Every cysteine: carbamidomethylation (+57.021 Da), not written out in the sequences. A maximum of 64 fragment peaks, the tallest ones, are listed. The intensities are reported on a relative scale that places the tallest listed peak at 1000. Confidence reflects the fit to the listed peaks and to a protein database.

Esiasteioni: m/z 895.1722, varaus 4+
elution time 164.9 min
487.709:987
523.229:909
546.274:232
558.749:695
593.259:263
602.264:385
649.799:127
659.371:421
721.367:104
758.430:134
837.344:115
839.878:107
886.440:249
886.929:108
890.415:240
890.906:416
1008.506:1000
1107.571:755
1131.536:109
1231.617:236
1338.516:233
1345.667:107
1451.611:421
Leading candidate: YRDCLEHAASLYDGETHTLNDGSTLVLFHSR [probable]
Modifications: only the fixed ones
Molecular formula: C154H233N45O52S
Theoretical neutral mass: 3576.6692 Da
Explained intensity: 63%
Backbone bonds with an ion: 10 of 30
Source protein: Histidine kinase (PP_4910, Q88DB7)
Residues: 327-357
Neutral mass: 3576.660 Da
Order not shown by the fragments: Y1-E6, Y12-L19, N20-L25, F28-R31
Assigned peaks:
b7++ 487.709
b8++ 523.229
y4 546.274
b9++ 558.749
b10-H2O++ 593.259
b10++ 602.264
b11-H2O++ 649.799
y5 659.371
y13-NH3++ 721.367
y6 758.430
b6 837.344
parent-NH3++++ 890.906
y20++ 1131.536
y22++ 1231.617
y12 1345.667

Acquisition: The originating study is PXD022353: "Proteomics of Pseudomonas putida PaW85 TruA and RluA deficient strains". The biological material was derived from Pseudomonas putida KT2440. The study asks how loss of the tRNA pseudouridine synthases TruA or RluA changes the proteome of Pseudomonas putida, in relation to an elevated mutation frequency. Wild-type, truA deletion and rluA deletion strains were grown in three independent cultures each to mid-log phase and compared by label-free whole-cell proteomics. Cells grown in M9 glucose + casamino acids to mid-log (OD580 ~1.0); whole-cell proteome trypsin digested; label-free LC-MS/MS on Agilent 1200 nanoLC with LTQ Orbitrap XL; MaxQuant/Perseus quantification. Recorded for this sample: strain: PaW85 (KT2440 isogenic); material: whole cells; genotype: wild type; medium: M9 glucose + casamino acids; time: mid-log phase. Proteins were cut into peptides with trypsin. Instrument for these spectra: LTQ Orbitrap XL.